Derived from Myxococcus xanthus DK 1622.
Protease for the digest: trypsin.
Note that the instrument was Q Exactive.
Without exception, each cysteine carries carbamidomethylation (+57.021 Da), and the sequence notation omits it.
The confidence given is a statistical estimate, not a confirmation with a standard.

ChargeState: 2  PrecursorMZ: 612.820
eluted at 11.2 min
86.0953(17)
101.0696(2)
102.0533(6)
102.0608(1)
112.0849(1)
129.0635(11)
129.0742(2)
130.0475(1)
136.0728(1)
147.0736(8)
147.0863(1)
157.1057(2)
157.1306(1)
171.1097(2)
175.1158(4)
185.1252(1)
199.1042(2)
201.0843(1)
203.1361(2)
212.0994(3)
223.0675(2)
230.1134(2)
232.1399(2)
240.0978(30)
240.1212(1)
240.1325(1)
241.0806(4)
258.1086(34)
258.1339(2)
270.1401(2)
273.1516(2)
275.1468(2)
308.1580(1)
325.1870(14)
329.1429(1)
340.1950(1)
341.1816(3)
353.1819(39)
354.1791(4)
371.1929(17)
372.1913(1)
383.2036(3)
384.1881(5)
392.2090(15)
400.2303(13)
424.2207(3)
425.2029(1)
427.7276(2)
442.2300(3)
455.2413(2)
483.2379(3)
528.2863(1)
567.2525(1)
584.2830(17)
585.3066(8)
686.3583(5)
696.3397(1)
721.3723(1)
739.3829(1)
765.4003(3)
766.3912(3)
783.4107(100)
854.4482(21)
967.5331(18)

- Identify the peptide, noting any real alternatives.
  EQLAPTGQPAGR - very strong, 99%

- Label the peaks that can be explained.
  86.10 is imm. L/I | 101.07 is imm. Q | 102.05 is a1+ | 230.11 is a2+ | 232.14 is y2+ | 240.10 is b2-H2O+ | 241.08 is b2-NH3+ | 258.11 is b2+ | 353.18 is b3-H2O+ | 354.18 is internal-GQPA | 371.19 is b3+ | 383.20 is y4-NH3+ | 384.19 is internal-PTGQ | 392.21 is y8++ | 400.23 is y4+ | 424.22 is b4-H2O+ | 425.20 is b4-NH3+ | 427.73 is y9++ | 442.23 is b4+ | 528.29 is y5+ | 585.31 is y6+ | 686.36 is y7+ | 765.40 is y8-H2O+ | 766.39 is y8-NH3+ | 783.41 is y8+ | 854.45 is y9+ | 967.53 is y10+

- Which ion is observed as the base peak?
  Ion: y8+. m/z: 783.4107. Corresponds to the last 8 residues (PTGQPAGR), charge 1+.